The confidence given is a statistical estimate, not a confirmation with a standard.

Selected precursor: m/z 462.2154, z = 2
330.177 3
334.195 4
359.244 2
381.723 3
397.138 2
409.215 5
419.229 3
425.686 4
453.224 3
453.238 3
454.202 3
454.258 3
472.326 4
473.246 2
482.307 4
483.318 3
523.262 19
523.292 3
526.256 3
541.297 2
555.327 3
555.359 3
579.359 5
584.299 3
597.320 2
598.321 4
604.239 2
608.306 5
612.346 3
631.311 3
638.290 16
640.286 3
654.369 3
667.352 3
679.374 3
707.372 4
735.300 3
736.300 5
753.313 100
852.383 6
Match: AVDDNFSR
ID confidence: 0.99
Monoisotopic mass: 922.4145 Da
Intensity explained: 58%
Observed mass: 922.416 Da
Residues the ladder does not order: F6-R8
Fragment matches:
409.215	y3
523.262	y4
638.290	y5
735.300	y6-H2O
753.313	y6
852.383	y7

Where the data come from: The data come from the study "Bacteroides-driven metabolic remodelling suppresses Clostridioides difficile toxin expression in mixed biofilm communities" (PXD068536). Material from Phocaeicola dorei CL02T00C15 was analysed. Sample details: strain: CL02T00C15; medium: SAB+ broth. Peptides were produced with trypsin as the protease. Analysis was carried out on timsTOF Pro.